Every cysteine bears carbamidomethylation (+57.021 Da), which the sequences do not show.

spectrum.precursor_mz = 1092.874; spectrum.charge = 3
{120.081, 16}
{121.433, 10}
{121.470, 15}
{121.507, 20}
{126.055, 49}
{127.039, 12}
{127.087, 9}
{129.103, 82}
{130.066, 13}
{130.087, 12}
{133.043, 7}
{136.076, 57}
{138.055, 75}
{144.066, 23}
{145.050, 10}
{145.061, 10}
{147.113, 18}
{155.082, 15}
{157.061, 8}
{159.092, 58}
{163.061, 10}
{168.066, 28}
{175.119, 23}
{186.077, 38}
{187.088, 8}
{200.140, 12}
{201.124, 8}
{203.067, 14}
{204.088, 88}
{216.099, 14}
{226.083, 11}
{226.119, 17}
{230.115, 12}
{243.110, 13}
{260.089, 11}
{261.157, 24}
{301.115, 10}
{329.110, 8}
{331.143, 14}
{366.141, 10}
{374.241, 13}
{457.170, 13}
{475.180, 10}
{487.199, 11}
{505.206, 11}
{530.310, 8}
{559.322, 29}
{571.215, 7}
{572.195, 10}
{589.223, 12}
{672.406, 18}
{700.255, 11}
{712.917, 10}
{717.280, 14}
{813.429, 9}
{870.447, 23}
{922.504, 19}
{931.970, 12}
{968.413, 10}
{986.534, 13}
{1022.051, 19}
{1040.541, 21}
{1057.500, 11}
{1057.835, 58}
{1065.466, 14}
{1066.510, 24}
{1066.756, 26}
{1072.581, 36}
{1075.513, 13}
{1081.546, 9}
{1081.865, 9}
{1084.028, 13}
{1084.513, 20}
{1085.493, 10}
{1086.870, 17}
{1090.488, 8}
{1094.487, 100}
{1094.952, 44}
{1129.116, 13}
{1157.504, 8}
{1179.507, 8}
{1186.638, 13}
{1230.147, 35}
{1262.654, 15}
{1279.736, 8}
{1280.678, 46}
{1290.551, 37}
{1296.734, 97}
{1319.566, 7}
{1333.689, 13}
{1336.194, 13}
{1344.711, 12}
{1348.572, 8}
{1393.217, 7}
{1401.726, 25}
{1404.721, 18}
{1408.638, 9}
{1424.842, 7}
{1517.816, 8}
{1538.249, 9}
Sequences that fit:
1. SDGSQNQTSDITAQSSSSAKPGGLSNVLGQLNK: confident
Theoretical neutral mass: 3275.5866 Da
Intensity explained: 34%
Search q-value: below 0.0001
From protein: Nucleolar GTP-binding protein 2 (101746403, A0A8R2GCD4)
Protein positions: 853-885
Protein's organism: Bombyx mori
Order taken from the database: S1-D2, S4-Q5, S15-A19, P21-V27, G29-Q30
Assignments:
129.103 y1-H2O
130.087 y1-NH3
147.113 y1
203.067 b2
260.089 b3
261.157 y2
329.110 b4-H2O
374.241 y3
457.170 b5-H2O
475.180 b5
559.322 y5
571.215 b6-H2O
572.195 b6-NH3
589.223 b6
672.406 y6
700.255 b7-NH3
712.917 y14++
717.280 b7
922.504 y19++
986.534 y20++
1022.051 y21++
1072.581 y22++
1086.870 prec-H2O+++
1129.116 y23++
1186.638 y24++
1230.147 y25++
1280.678 y26++
1296.734 y13
1336.194 y27-NH3++
1344.711 y27++
1393.217 y28-NH3++
1401.726 y28++

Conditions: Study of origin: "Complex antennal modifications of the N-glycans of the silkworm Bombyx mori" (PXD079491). Sample: Bombyx mori. Protein cleavage by trypsin. Setup: Q Exactive HF, HCD.